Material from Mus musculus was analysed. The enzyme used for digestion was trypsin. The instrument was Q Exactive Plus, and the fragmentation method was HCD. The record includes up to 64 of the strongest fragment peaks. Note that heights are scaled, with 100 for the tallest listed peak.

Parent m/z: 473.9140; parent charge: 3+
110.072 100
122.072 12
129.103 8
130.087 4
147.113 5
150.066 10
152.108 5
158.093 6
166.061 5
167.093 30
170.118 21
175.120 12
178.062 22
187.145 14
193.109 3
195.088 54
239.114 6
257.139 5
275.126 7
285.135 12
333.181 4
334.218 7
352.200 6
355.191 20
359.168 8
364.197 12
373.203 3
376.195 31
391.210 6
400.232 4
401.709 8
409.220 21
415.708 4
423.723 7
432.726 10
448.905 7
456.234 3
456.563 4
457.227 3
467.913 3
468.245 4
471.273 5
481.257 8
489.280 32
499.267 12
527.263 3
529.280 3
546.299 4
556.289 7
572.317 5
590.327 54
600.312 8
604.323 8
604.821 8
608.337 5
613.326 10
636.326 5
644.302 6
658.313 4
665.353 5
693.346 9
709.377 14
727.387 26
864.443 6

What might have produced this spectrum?
GHK[hydroxyisobutyryl]FHHTIGGSR [0.90]

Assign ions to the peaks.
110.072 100 immonium H
122.072 12 n/a
129.103 8 n/a
130.087 4 n/a
147.113 5 n/a
150.066 10 n/a
152.108 5 n/a
158.093 6 y1-NH3
166.061 5 n/a
167.093 30 a2
170.118 21 n/a
175.120 12 y1
178.062 22 n/a
187.145 14 n/a
193.109 3 n/a
195.088 54 b2
239.114 6 internal-HT
257.139 5 internal-FH-CO
275.126 7 internal-HH
285.135 12 internal-FH
333.181 4 n/a
334.218 7 n/a
352.200 6 internal-HK[hydroxyisobutyryl]
355.191 20 y7-H2O++
359.168 8 y4-NH3
364.197 12 y7++
373.203 3 n/a
376.195 31 y4
391.210 6 b3-H2O
400.232 4 n/a
401.709 8 n/a
409.220 21 b3
415.708 4 b6++
423.723 7 y8-H2O++
432.726 10 y8++
448.905 7 n/a
456.234 3 n/a
456.563 4 n/a
457.227 3 b7-H2O++
467.913 3 parent-H2O+++
468.245 4 parent-H2O+++ isotope
471.273 5 y5-H2O
481.257 8 n/a
489.280 32 y5
499.267 12 internal-HK[hydroxyisobutyryl]F
527.263 3 n/a
529.280 3 n/a
546.299 4 n/a
556.289 7 b4
572.317 5 y6-H2O
590.327 54 y6
600.312 8 n/a
604.323 8 y10-H2O++
604.821 8 y10-H2O++ isotope
608.337 5 n/a
613.326 10 y10++
636.326 5 internal-HK[hydroxyisobutyryl]FH
644.302 6 n/a
658.313 4 n/a
665.353 5 a5
693.346 9 b5
709.377 14 y7-H2O
727.387 26 y7
864.443 6 y8

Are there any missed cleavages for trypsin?
Missed sites: 0.

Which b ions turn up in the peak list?
b2, b3, b4, b5 and b6.